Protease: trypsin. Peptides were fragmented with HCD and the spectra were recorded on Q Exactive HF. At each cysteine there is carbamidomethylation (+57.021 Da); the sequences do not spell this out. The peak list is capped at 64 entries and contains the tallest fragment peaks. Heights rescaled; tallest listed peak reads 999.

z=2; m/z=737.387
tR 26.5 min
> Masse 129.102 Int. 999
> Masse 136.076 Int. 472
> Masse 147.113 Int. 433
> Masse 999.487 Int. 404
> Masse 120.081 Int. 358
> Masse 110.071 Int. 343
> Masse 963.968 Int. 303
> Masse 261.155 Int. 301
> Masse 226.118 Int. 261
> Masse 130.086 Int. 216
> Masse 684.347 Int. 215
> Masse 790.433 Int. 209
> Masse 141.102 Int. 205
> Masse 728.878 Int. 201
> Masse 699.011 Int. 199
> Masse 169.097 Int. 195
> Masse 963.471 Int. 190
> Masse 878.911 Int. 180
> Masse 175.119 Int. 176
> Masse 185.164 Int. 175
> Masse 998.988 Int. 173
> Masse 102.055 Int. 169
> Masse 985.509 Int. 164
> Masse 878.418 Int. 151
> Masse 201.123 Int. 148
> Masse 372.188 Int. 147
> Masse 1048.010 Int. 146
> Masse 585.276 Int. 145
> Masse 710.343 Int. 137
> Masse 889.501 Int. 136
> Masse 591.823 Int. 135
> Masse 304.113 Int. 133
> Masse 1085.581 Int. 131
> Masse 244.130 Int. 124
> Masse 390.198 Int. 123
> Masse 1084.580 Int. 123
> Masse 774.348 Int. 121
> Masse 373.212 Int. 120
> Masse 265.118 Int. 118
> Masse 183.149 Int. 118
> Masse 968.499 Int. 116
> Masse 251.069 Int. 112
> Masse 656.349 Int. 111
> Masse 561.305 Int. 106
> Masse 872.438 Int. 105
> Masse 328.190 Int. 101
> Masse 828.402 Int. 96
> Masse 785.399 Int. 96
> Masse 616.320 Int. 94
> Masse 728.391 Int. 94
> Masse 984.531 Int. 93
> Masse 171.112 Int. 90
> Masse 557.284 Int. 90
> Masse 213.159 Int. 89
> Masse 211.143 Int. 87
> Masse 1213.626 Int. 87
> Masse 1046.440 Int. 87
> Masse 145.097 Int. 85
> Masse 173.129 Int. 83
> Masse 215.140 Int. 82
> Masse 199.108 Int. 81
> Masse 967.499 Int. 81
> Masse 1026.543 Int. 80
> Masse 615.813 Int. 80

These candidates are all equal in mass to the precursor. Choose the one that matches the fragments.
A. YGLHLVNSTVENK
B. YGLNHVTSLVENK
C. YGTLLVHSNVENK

Choice B, YGLNHVTSLVENK. The number of matched b and y ions is 6 for A, 13 for B and 6 for C.

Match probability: 0.99
Explained peaks:
mz,ion
147.11,y1 +K
261.16,y2 +N
390.20,y3 +E
790.43,y7
889.50,y8 +V
1026.54,y9 +H
585.28,b5
684.35,b6 +V
785.40,b7 +T
872.44,b8 +S
985.51,b9 +L
1084.58,b10 +V
1213.63,b11 +E
129.10,y1-H2O
130.09,y1-NH3
244.13,y2-NH3
372.19,y3-H2O
967.50,b9-H2O
968.50,b9-NH3
557.28,a5
656.35,a6
728.39,prec-H2O(2+)
728.88,prec-NH3(2+)
102.06,Imm-E
110.07,Imm-H
136.08,Imm-Y
1085.58,b10 isotope